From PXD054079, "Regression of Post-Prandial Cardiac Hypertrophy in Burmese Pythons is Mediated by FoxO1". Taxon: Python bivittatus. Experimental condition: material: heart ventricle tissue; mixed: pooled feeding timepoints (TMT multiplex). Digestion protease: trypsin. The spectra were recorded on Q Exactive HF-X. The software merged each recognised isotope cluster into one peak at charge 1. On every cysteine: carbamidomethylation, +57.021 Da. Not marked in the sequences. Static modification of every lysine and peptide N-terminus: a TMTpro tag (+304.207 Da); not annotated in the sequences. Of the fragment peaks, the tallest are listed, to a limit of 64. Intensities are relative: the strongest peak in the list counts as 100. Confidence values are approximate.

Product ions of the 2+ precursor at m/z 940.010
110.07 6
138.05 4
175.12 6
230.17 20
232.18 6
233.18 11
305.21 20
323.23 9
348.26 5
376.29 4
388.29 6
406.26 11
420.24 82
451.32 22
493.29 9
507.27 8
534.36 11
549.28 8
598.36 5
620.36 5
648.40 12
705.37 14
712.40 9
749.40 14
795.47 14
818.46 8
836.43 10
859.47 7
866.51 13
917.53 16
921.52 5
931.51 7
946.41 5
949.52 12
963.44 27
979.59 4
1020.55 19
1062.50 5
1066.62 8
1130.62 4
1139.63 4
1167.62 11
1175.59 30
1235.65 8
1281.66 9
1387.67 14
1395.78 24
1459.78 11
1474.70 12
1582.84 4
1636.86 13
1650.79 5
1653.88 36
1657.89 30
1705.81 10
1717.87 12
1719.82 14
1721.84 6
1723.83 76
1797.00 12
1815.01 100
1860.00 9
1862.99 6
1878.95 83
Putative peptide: N[Deamidated]SLESLAFNM[Oxidation]K - firm, 99%
Mods: deamidation on N1 and oxidation on M10; Formula: C70[13C]14H137N15[15N]4O26S; Calculated monoisotopic mass: 1878.0054 Da; Explained intensity: 34%; Precursor neutral mass: 1878.005 Da; Stretches of unproven order: none
Peaks accounted for: 420.24: b1; 1395.78: y10-CH4SO; 451.32: y1; 305.21: whole tag; 1020.55: b7; 749.40: b4; 795.47: y4-CH4SO; 866.51: y5-CH4SO; 949.52: b6; 648.40: y3-CH4SO; 534.36: y2-CH4SO; 1167.62: b8; 1459.78: y10; 836.43: b5; 1281.66: b9; 712.40: y3; 1066.62: y7-CH4SO; 507.27: b2; 859.47: y4; 921.52: a6; 620.36: b3; 598.36: y2; 979.59: y6-CH4SO; 1139.63: a8; 1130.62: y7